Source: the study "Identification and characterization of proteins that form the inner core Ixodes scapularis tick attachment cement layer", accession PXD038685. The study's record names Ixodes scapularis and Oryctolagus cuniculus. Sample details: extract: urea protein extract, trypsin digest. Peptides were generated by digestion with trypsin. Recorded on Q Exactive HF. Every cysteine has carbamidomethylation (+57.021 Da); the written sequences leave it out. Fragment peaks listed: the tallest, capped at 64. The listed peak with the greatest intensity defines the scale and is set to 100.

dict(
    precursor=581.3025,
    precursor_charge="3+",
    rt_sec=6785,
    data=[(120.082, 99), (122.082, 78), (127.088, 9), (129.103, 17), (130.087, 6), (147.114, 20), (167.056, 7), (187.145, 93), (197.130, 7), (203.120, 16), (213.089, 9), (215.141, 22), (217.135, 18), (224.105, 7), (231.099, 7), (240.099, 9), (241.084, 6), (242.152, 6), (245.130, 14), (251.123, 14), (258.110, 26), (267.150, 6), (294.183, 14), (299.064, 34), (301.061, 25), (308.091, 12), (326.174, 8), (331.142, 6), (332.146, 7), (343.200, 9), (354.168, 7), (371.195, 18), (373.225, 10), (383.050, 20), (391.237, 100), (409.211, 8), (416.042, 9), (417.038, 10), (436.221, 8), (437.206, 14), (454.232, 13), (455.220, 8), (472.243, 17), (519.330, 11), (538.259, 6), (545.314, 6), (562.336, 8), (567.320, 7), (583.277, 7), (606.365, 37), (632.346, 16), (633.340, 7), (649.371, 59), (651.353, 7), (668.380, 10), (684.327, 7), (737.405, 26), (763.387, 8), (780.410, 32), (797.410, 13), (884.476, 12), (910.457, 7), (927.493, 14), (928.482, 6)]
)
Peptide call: TIQELTEFMSK(+43.01)PFK
Conf.: very likely, 90%
Precursor mass error: +5.7 ppm
Protein match: Putative vitellogenin-1 (A0A4D5RGV6)
Location: 94-107
Order taken from the database: T1-I2, L5-F8
Assigned peaks:
120.082: immonium F
129.103: y1-H2O
130.087: y1-NH3
147.114: y1
187.145: a2
197.130: b2-H2O
213.089: internal TE-H2O
215.141: b2
217.135: internal PF-CO
231.099: internal TE
240.099: internal QE-H2O
242.152: internal IQ
245.130: internal PF
258.110: internal QE
294.183: y2
326.174: b3-NH3
343.200: b3
371.195: internal IQE
373.225: y3-H2O
391.237: y3
454.232: b4-H2O
455.220: b4-NH3
472.243: b4
545.314: y4-NH3
562.336: y4
567.320: b5-H2O
632.346: y5-NH3
649.371: y5
763.387: y6-NH3
780.410: y6
797.410: b7-H2O
910.457: y7-NH3